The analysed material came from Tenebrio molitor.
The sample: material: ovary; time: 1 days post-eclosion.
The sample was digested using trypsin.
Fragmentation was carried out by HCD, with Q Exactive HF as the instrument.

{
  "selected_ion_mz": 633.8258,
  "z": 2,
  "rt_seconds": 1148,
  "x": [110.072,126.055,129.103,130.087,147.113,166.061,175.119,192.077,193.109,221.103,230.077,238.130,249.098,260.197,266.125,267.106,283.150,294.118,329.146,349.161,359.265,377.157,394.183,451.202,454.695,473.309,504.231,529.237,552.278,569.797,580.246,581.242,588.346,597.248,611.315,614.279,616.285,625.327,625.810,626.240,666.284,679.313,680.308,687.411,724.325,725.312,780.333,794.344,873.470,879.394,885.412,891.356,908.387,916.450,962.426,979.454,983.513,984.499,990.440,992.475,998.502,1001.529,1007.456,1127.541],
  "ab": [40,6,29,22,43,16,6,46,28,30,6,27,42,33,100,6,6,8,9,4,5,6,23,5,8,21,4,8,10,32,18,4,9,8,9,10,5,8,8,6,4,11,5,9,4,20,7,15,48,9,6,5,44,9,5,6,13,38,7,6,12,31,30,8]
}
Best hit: [Carbamidomethyl]-AHQGEVDNVIK
Confidence: likely, 80%
Competing matches: AH[Carbamidomethyl]QGEVDNVIK [unlikely, 5%]
Measured neutral mass: 1265.637 Da
Fragment ions (first sequence): 147.113 y1+, 260.197 y2+, 359.265 y3+, 473.309 y4+, 687.411 y6+, 873.470 y8+, 1001.529 y9+, 569.797 y10++, 266.125 b2+, 394.183 b3+, 451.202 b4+, 580.246 b5+, 679.313 b6+, 794.344 b7+, 908.387 b8+, 454.695 b8++, 1007.456 b9+, 504.231 b9++, 129.103 y1-H2O+, 130.087 y1-NH3+, 983.513 y9-H2O+, 984.499 y9-NH3+, 377.157 b3-NH3+, 891.356 b8-NH3+, 238.130 a2+, 979.454 a9+, 230.077 internal DN, 329.146 internal VDN, 110.072 imm H